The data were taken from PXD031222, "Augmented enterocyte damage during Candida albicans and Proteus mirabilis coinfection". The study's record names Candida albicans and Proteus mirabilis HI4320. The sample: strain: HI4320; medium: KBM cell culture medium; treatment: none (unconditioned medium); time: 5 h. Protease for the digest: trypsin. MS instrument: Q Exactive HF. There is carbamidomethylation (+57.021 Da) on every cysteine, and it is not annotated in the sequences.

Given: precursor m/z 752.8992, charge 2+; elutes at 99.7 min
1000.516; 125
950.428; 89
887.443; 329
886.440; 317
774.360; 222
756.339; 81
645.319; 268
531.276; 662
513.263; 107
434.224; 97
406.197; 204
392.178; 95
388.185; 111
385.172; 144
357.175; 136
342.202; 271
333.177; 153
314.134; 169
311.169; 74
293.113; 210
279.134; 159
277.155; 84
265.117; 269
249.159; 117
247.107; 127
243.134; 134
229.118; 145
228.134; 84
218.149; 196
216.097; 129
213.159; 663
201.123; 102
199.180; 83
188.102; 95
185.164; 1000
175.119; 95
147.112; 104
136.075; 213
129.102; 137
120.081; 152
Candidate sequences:
* LVEYLLENPTDAK | 99%
Mods: none | Theoretical neutral mass: 1503.7821 Da | Mass error: +1.2 ppm | Precursor neutral mass: 1503.784 Da
Marked peaks:
| m/z | ion |
|---|---|
| 147.112 | y1 |
| 218.149 | y2 |
| 333.177 | y3 |
| 434.224 | y4 |
| 531.276 | y5 |
| 645.319 | y6 |
| 774.360 | y7 |
| 887.443 | y8 |
| 213.159 | b2 |
| 342.202 | b3 |
| 129.102 | y1-H2O |
| 201.123 | y2-NH3 |
| 513.263 | y5-H2O |
| 185.164 | a2 |
| 229.118 | internal VE |
| 243.134 | internal LE |
| 249.159 | internal YL-CO |
| 265.117 | internal EY-CO |
| 277.155 | internal YL |
| 293.113 | internal EY |
| 314.134 | internal PTD |
| 357.175 | internal LEN |
| 385.172 | internal PTDA |
| 388.185 | internal EYL-H2O |
| 392.178 | internal VEY |
| 406.197 | internal EYL |
| 136.075 | imm Y |